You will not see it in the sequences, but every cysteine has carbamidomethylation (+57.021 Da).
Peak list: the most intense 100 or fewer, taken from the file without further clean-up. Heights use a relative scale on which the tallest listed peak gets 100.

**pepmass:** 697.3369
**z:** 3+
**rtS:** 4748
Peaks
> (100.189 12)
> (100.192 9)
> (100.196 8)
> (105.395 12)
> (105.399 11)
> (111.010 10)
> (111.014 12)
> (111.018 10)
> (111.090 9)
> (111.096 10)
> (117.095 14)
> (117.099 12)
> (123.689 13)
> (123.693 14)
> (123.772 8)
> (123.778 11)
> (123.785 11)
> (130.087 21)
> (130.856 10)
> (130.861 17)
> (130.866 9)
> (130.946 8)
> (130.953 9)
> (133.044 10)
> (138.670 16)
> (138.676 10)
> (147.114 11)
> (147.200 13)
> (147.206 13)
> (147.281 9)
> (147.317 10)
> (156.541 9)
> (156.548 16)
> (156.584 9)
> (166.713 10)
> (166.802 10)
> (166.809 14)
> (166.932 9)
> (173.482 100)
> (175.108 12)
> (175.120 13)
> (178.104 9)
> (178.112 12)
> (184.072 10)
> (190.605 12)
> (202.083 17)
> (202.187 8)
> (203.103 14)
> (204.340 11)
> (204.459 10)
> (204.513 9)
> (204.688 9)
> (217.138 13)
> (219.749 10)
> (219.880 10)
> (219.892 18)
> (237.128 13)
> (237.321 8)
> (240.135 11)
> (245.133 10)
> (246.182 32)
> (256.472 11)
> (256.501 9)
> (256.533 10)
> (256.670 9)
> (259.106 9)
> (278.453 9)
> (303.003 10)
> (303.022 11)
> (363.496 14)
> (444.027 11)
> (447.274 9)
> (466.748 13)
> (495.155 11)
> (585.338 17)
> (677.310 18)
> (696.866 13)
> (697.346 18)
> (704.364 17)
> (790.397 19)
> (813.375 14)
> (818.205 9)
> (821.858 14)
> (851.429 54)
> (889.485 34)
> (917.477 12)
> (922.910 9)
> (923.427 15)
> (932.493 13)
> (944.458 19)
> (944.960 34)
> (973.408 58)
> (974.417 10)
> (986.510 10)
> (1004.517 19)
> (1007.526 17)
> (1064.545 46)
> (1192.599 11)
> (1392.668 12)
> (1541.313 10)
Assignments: 130.087 y(1)-NH3, 133.044 C(cam) immonium, 147.114 y(1), 175.108 a(2), 203.103 b(2), 246.182 y(2), 813.375 y(7), 917.477 b(8), 922.910 b(16)²⁺, 944.458 y(16)²⁺, 944.960 y(16)²⁺ iso1, 973.408 y(8), 974.417 y(8) iso1, 986.510 b(9)-H2O, 1004.517 b(9), 1392.668 b(12)
Putative IDs: {"TTNFRPSISICDEHGEVK": "90%"}
Molecular formula: C88H140N26O31S
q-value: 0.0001
Protein: DNA-directed RNA polymerase subunit beta' (rpoC, Q727C6)
Protein positions: 1061-1078
Stretches of unproven order: N3-I8, E13-E16

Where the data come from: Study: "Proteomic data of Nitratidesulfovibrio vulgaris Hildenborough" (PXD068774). The sample comes from Nitratidesulfovibrio vulgaris str. Hildenborough. Recorded for this sample: strain: Hildenborough DSM 644; material: whole cell pellet; treatment: no sulfamethoxazole; dose: 0 µM; medium: hydrogen, acetate, sulfate; time: day 31, late stationary phase; extract: tryptic digest of crude extract. Proteolytic enzyme: trypsin. How were the spectra acquired? On Orbitrap Fusion, using HCD.